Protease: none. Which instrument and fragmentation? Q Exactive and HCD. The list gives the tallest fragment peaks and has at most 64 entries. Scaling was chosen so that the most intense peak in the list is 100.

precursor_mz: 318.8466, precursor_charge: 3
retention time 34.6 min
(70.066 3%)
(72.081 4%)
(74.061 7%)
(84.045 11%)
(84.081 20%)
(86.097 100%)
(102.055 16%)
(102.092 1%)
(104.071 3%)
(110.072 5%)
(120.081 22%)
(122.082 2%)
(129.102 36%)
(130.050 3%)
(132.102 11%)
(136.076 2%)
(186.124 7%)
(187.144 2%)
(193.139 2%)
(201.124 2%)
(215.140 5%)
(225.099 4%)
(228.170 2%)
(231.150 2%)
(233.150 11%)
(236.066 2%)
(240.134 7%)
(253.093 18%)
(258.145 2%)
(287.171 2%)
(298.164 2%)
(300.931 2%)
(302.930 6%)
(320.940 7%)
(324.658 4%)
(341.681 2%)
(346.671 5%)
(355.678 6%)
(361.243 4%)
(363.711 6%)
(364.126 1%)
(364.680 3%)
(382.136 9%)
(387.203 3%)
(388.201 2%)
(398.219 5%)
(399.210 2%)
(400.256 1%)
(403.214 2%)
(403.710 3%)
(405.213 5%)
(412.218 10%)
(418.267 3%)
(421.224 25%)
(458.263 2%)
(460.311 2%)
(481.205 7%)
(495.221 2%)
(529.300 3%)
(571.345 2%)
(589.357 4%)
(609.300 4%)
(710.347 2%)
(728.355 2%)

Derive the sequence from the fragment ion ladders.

Precursor: m/z 318.8466; charge: 3+; neutral mass: 953.518 Da.

With water plus a proton (19.018) as the starting point, the y ladder from the C-terminus reads:
y1 132.102: +113.084 = L/I
y2 233.150: +101.048 = T
y3 361.243: +128.093 = K
y4 460.311: +99.068 = V
y5 589.357: +129.046 = E
Spacing between the final y ion and MH+: 365.17 = an unassigned stretch

Sequence with mass gaps: [365.17 Da]EVKTL. Read L as L or I.

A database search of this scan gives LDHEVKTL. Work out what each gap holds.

365.17: LDH, 365.170 by calculation
Calculated mass 953.518 Da; observed 953.518 Da.

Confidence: high
Assignments: 72.081 (V immonium); 74.061 (T immonium); 84.045 (E-H2O immonium); 84.081 (K-NH3 immonium); 86.097 (L/I immonium); 102.055 (E immonium); 110.072 (H immonium); 132.102 (y1); 201.124 (a2); 215.140 (y2-H2O); 225.099 (int DH-CO); 228.170 (int VK); 233.150 (y2); 253.093 (int DH); 361.243 (y3); 363.711 (y6(2+)); 364.126 (int DHE-H2O); 382.136 (int DHE); 403.214 (b7-H2O(2+)); 403.710 (b7-NH3(2+)); 412.218 (b7(2+)); 421.224 (y7(2+)); 458.263 (int EVKT); 460.311 (y4); 481.205 (int DHEV); 495.221 (b4); 571.345 (y5-H2O); 589.357 (y5)